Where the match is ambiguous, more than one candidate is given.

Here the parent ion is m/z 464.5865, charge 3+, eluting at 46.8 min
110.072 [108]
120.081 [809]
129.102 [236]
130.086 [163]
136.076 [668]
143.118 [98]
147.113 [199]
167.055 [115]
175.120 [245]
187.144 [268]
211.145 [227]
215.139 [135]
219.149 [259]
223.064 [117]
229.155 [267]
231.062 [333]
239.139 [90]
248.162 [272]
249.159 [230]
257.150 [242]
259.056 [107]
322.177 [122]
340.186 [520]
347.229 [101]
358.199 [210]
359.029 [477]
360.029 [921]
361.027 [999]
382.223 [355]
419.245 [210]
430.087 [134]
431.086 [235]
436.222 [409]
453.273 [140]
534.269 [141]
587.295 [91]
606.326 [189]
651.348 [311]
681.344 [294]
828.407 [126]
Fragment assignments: 129.102: y1-H2O, 130.086: y1-NH3, 147.113: y1, 229.155: a2, 239.139: b2-H2O, 248.162: y2, 257.150: b2, 340.186: b3-H2O, 358.199: b3, 436.222: y4, 453.273: b4-H2O, 606.326: y6
First choice: (ac)-TLTIVDTGIGMTK, possible, 50% / (ac)-TLTLVDTGIGMTK, possible, 50%
The I/L forms fit the peaks equally well.
Measured neutral mass: 1390.738 Da

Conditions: Source organism: Homo sapiens. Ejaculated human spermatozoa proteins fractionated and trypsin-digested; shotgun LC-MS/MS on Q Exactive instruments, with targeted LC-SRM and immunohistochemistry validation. Experimental condition: material: ejaculated spermatozoa. Ions fragmented via HCD.